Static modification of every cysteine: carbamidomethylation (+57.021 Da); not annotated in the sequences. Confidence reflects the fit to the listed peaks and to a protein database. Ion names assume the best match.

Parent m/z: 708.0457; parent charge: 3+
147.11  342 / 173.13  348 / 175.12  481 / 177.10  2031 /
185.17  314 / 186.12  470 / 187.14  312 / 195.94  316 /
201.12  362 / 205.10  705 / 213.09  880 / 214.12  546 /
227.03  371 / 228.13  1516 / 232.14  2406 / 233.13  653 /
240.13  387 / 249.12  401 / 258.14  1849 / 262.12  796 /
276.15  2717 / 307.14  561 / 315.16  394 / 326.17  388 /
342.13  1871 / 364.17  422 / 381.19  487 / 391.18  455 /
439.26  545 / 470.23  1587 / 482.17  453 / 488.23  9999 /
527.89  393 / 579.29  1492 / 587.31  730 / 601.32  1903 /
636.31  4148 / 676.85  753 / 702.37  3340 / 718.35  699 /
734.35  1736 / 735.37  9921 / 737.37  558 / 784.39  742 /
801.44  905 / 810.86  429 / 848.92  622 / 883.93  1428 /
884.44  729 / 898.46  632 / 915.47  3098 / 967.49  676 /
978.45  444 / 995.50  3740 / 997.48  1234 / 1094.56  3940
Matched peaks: y1 +K 147.11, y2 +E 276.15, y3 +D 391.18, y4 +P 488.23, y5 +L 601.32, y6 +T 702.37, y7 +V 801.44, y8 +N 915.47, b2 +[Carbamyl]-GI 214.12, b5 +DIH 579.29, b6 +G 636.31, b7 +V 735.37, b9 +PY 995.50, b10 +V 1094.56, y2-18 258.14, y4-18 470.23, y8-17 898.46, a2 186.12, internal VT-28 173.13, internal VT 201.12, internal PD 213.09, internal IN 228.13, internal NVT 315.16, internal LPD 326.17, internal PDE 342.13
Best hit: [Carbamyl]-GIDIHGVPYVINVTLPDEK [almost certain]
Mods: carbamylation on the N-terminus | Elemental formula: C96H152N24O30 | Theoretical neutral mass: 2121.1106 Da | Error: +2.2 ppm | Share of listed intensity explained: 71% | Bonds covered: 14 of 18 | Organism: Homo sapiens | Measured neutral mass: 2121.115 Da | Order not fixed by the main ion series: G1-I2, D3-H5, P8-Y9

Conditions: The specimen is from Homo sapiens. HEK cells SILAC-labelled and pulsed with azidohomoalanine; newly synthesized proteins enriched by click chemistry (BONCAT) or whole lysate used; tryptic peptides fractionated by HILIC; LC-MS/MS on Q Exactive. Peptides were produced with trypsin as the protease. The experiment used HCD for fragmentation.